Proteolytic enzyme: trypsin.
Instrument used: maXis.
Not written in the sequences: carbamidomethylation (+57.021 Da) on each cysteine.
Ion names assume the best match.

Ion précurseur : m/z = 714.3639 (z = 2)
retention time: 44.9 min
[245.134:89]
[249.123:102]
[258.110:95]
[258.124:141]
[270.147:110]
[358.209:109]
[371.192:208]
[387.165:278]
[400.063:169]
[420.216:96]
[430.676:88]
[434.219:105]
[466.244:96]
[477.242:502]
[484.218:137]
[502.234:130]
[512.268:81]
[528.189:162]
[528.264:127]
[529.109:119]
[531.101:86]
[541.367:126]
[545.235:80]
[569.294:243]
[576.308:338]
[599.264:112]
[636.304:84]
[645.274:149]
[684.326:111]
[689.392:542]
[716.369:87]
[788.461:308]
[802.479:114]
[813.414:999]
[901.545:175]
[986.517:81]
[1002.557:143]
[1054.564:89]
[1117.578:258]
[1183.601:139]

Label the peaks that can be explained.
569.29 y5; 716.37 y6 +F; 813.41 y7 +P; 1054.56 y9 +QI; 1183.60 y10 +E; 245.13 b2 +ML; 502.23 b4 +EQ; 484.22 b4-H2O; 371.19 int. LEQ

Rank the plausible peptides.
MLEQIPFSTFSK
Estimated confidence: 99%
Other contenders: nothing close